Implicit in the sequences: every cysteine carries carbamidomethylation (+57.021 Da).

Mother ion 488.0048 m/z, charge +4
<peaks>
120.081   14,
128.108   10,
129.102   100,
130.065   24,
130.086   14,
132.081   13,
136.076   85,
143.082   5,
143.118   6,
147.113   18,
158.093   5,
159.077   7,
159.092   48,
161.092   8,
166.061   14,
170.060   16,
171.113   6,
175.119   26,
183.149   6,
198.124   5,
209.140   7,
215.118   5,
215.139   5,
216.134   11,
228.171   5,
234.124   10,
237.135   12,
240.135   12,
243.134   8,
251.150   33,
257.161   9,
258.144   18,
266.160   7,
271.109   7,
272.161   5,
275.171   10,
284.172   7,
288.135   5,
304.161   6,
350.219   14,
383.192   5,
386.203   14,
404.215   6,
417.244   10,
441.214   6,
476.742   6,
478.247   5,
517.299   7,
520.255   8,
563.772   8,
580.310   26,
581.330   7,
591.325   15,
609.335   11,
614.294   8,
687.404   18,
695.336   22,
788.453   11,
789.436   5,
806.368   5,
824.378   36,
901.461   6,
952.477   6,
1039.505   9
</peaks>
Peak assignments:
| m/z | ion |
|---|---|
| 136.076 | Y immonium |
| 158.093 | y1-NH3 |
| 175.119 | y1 |
| 240.135 | int. VTG-H2O |
| 251.150 | b2 |
| 258.144 | int. VTG |
| 272.161 | int. GTI |
| 304.161 | y2 |
| 350.219 | b3 |
| 404.215 | int. TSSK |
| 417.244 | y3 |
| 476.742 | y7^2+ |
| 520.255 | y8^2+ |
| 563.772 | y9^2+ |
| 580.310 | y4 |
| 591.325 | b6-H2O |
| 609.335 | b6 |
| 614.294 | y10^2+ |
| 695.336 | y5 |
| 806.368 | y6-H2O |
| 824.378 | y6 |
| 952.477 | y7 |
| 1039.505 | y8 |
Possible identities:
1. IHVTGTITSSKEDYLER, firm
Mods: none
Mass error: -0.0 ppm
Explained intensity: 43%
Bonds covered: 13 of 16
Source protein: Transcriptional regulator MntR (TDE_0114, Q73RH4)
Neutral mass: 1947.990 Da
Order not shown by the fragments: I1-H2, T4-T6

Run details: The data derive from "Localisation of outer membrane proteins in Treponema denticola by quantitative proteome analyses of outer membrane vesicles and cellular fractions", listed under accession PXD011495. The sample material stems from Treponema denticola ATCC 35405. Conditions of this sample: strain: ATCC 35405. The enzyme used for digestion was trypsin. Instrument of acquisition: Q Exactive.